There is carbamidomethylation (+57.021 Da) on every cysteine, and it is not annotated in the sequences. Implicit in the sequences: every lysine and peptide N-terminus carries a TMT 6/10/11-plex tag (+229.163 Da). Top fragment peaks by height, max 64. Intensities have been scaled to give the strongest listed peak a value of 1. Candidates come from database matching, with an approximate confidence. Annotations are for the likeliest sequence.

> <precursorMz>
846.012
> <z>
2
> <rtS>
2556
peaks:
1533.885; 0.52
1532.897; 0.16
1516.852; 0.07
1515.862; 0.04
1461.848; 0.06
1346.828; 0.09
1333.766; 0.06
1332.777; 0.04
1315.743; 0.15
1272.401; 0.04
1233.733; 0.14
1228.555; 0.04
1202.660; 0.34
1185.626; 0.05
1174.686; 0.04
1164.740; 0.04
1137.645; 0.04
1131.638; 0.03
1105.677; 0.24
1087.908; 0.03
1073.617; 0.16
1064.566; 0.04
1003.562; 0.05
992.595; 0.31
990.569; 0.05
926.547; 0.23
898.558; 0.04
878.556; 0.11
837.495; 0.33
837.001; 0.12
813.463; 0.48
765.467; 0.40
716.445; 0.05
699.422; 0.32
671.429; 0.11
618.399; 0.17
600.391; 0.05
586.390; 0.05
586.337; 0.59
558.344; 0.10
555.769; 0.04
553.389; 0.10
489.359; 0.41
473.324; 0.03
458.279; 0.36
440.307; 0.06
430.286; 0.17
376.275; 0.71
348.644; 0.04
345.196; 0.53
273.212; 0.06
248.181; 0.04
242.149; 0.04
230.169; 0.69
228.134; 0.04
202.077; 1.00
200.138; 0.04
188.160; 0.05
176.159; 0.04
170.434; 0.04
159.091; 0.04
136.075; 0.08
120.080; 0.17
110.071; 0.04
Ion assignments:
- 376.275: y1
- 489.359: y2
- 618.399: y3
- 765.467: y4
- 878.556: y5
- 992.595: y6
- 1105.677: y7
- 1233.733: y8
- 1346.828: y9
- 345.196: b1
- 458.279: b2
- 586.337: b3
- 699.422: b4
- 813.463: b5
- 926.547: b6
- 1073.617: b7
- 1202.660: b8
- 1315.743: b9
- 600.391: y3-H2O
- 1185.626: b8-NH3
- 430.286: a2
- 558.344: a3
- 671.429: a4
- 898.558: a6
- 837.001: prec-H2O 2+
- 837.495: prec-NH3 2+
- 200.138: internal-IN-CO
- 228.134: internal-IN
- 242.149: internal-IQ
- 120.080: immonium F
- 230.169: cleaved tag
Proposed sequence: DIQINIFEIK (99%)
Modifications: only the fixed ones | Formula: C73[13C]8H133N15[15N]2O21 | Theoretical neutral mass: 1690.0071 Da | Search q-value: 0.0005 | Measured neutral mass: 1690.009 Da | Order taken from the database: none

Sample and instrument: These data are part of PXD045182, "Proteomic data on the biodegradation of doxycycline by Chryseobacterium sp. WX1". Sample from Chryseobacterium sp. P567. Conditions of this sample: strain: WX1; material: cells; time: 24 h; medium: doxycycline degradation medium. Cleaved with trypsin. Tandem mass spectra were obtained on Orbitrap Exploris 480 by means of HCD fragmentation.